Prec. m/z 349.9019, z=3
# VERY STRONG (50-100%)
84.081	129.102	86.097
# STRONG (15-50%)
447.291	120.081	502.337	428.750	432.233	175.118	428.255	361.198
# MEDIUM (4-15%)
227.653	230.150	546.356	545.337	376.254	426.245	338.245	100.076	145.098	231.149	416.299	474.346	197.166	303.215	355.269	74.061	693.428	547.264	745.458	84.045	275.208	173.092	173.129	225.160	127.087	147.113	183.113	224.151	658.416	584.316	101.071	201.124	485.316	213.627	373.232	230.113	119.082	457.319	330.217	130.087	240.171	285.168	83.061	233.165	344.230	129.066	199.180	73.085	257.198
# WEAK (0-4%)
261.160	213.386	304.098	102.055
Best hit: KILFVATKK (confident, 99%)
PTMs: none; Precursor error: -1.3 ppm; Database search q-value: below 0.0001; Order not fixed by the main ion series: K1-L3
Identified fragments:
m/z 74.061: y1^2
m/z 84.081: immonium K-NH3
m/z 86.097: immonium L/I
m/z 120.081: immonium F
m/z 129.102: y1-H2O
m/z 130.087: y1-NH3
m/z 147.113: y1
m/z 224.151: y4^2
m/z 225.160: b2-NH3
m/z 257.198: y2-H2O
m/z 275.208: y2
m/z 338.245: b3-NH3
m/z 344.230: parent-NH3^3
m/z 355.269: b3
m/z 376.254: y3
m/z 447.291: y4
m/z 474.346: a4
m/z 485.316: b4-NH3
m/z 502.337: b4
m/z 546.356: y5
m/z 693.428: y6

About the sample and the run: This one is from Maribacter sp. MAR_2009_72. Recorded for this sample: strain: MAR_2009_72 (DSM 29384); material: cells; medium: HaHa_100V with 0.3 g/L casamino acids; treatment: galactose; dose: 2 g/L; time: harvest at OD600 0.25. Digested with trypsin. Fragmentation was carried out by HCD, with Q Exactive HF as the instrument.